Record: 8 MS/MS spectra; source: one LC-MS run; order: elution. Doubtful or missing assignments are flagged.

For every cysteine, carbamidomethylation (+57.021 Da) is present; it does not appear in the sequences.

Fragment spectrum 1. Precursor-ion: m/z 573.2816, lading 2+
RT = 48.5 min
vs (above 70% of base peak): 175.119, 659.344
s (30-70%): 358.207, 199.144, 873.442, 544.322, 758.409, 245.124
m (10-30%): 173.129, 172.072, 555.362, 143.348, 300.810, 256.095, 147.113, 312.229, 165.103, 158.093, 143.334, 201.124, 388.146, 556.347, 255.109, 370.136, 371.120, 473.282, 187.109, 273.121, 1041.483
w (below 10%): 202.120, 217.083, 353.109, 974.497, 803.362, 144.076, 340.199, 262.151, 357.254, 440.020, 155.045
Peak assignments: y1 +R 175.12; y4 +ANL 473.28; y5 +A 544.32; y6 +D 659.34; y7 +V 758.41; y8 +D 873.44; y9 +T 974.50; b2 +NG 172.07; b3 +T 273.12; b4 +D 388.15; y1-NH3 158.09; b2-NH3 155.05; b3-H2O 255.11; b3-NH3 256.10; b4-H2O 370.14; b4-NH3 371.12; a2 144.08; a3 245.12; internal-TD 217.08
What it could be: {"NGTDVDAANLR": 0.99}
Chemical formula: C45H76N16O19
Matched intensity: 59%
Backbone bonds with an ion: 7 of 10

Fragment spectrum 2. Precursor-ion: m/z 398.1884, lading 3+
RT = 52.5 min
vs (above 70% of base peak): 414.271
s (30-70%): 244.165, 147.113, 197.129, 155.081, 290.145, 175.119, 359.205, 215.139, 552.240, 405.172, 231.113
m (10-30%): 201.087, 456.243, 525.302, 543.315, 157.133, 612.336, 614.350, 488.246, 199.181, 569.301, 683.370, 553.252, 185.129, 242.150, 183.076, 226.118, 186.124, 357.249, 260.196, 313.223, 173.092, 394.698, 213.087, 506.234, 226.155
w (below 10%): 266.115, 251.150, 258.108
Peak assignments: y1 +K 147.11; y2 +L 260.20; y6^2 394.70; b3 +M[Oxidation]EK 405.17; b2-CH4SO 213.09
What it could be: {"M[Oxidation]EKDYSYLK": 0.35, "something else": 0.65}

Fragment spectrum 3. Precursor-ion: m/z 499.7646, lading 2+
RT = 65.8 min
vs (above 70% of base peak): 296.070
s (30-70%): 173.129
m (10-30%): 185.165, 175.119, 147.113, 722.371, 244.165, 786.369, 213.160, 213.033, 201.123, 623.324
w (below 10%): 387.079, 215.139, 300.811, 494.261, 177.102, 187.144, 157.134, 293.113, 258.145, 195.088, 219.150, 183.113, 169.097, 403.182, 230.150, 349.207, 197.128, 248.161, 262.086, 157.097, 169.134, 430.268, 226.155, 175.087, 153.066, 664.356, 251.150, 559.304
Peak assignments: y1 +K 147.11; y4 +LSM[Oxidation] 494.26; y6 +YE 786.37; b2 +VL 213.16; y2-CH4SO 230.15; y4-CH4SO 430.27; y6-CH4SO 722.37; a2 185.17
What it could be: {"VLYELSM[Oxidation]K": 0.90}
Chemical formula: C45H75N9O14S
Matched intensity: 25%
Backbone bonds with an ion: 3 of 7

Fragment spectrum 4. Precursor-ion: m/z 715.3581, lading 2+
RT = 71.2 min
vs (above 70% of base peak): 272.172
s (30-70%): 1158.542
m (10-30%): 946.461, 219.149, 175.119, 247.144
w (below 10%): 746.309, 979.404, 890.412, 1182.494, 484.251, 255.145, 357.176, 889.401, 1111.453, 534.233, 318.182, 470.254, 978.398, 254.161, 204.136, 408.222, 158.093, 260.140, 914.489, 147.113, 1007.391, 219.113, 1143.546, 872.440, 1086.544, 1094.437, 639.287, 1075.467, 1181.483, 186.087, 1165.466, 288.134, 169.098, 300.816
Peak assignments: y1 +R 175.12; y2 +P 272.17; y4 +PD 484.25; b8 946.46; b10 +PD 1158.54; y1-NH3 158.09; y2-H2O 254.16; y2-NH3 255.15; internal-DFRD 534.23
What it could be: {"LIADFRDDPDPR": 0.90}
Chemical formula: C62H96N18O21
Matched intensity: 67%
Backbone bonds with an ion: 3 of 11

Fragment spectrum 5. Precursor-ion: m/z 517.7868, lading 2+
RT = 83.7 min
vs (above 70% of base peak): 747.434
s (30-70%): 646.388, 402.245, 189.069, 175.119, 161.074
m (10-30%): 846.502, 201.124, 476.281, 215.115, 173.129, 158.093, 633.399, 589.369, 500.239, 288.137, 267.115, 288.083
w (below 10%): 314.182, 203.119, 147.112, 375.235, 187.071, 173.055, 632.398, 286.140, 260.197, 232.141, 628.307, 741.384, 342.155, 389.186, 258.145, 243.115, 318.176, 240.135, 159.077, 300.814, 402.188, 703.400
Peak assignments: y1 +R 175.12; y3 +LS 375.24; y4 +T 476.28; y5 +L 589.37; y6 +G 646.39; y7 +T 747.43; y8 +V 846.50; b2 +GM 189.07; b3 +V 288.14; b4 +T 389.19; y1-NH3 158.09; a2 161.07; internal-TG 159.08; internal-VT-CO 173.13; internal-VT 201.12; internal-VTG-H2O 240.14; internal-VTG 258.15
What it could be: {"GMVTGLTLSR": 0.99}
Chemical formula: C43H79N13O14S
Matched intensity: 66%
Backbone bonds with an ion: 7 of 9

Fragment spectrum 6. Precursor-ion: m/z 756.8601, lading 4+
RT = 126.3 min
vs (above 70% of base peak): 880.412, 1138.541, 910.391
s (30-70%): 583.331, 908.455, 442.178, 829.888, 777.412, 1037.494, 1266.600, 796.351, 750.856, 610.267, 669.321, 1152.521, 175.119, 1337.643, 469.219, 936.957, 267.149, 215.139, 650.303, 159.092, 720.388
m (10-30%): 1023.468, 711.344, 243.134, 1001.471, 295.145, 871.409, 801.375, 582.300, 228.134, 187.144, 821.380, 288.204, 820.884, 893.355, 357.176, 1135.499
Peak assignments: y1 +R 175.12; y2 +L 288.20; y5 +GTH 583.33; y6 +H 720.39; y7 +G 777.41; y8 +M 908.46; y9 +E 1037.49; y10 +T 1138.54; y11 +Q 1266.60; y12 +A 1337.64; y12^2 669.32; y13^2 +Y 750.86; y14^2 +T 801.38; y15^2 +G 829.89; y16^2 +T 880.41; y17^2 +I 936.96; y18^2 +E 1001.47; b2 +FF 295.15; b3 +M[Oxidation] 442.18; b5 +PA 610.27; b6 +W 796.35; b7 +N 910.39; b8 +L 1023.47; b9 +E 1152.52; y15-H2O^2 820.88; y15-NH3^2 821.38; y16-H2O^2 871.41; b7-NH3 893.36; b9-NH3 1135.50; a2 267.15; internal-IT-CO 187.14; internal-IT 215.14; internal-NL 228.13; internal-LE 243.13; internal-NLE 357.18; internal-PAWN 469.22; internal-PAWNL 582.30; internal-PAWNLE 711.34; imm W 159.09
What it could be: {"FFM[Oxidation]PAWNLEITGTYAQTEMGHGTHLR": 0.99}
Chemical formula: C136H198N36O39S2
Matched intensity: 98%
Backbone bonds with an ion: 21 of 25

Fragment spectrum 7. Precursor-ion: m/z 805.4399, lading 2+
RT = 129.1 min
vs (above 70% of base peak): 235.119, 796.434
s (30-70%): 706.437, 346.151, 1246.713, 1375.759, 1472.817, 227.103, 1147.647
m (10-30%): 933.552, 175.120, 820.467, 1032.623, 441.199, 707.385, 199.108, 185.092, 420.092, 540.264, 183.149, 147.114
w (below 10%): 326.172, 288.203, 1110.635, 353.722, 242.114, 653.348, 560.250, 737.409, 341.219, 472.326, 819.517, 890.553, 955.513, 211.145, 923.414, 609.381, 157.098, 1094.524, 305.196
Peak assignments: y1 +R 175.12; y2 +L 288.20; y6 707.39; y7 +I 820.47; y8 +L 933.55; y9 +V 1032.62; y10 +D 1147.65; y11 +V 1246.71; y12 +E 1375.76; y13 +P 1472.82; b2 +HP 235.12; b3-H2O 346.15; b5-H2O 560.25; precursor-H2O^2 796.43; internal-PE-CO 199.11; internal-PE 227.10; internal-PEV 326.17; internal-LIN 341.22; internal-PEVD 441.20; internal-PEVDV 540.26; internal-PEVDVL 653.35
What it could be: {"HPEVDVLINFASLR": 0.99}
Chemical formula: C73H116N20O21
Matched intensity: 76%
Backbone bonds with an ion: 10 of 13

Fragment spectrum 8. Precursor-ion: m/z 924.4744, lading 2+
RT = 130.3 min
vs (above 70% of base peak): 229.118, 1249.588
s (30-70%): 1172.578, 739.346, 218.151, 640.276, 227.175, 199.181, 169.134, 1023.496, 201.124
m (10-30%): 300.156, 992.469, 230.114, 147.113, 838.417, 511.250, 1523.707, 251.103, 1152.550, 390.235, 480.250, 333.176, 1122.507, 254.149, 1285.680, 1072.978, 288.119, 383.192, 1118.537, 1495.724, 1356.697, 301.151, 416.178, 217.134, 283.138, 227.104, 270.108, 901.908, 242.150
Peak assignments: y10 1172.58; y11 +I 1285.68; y12 +A 1356.70; b2 +SY 251.10
What it could be: {"SYIQAIGNLNDLFHSR": 0.90}
Chemical formula: C82H126N24O25
Matched intensity: 10%
Backbone bonds with an ion: 4 of 15

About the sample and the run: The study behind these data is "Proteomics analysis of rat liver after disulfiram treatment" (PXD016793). Organism: Rattus norvegicus. Recorded for this sample: strain: Sprague-Dawley; material: liver; treatment: none (standard diet alone); dose: 0 mg/kg body weight; medium: standard diet; time: 12 weeks. The enzyme used for digestion was trypsin. Recorded with HCD fragmentation (instrument: Q Exactive).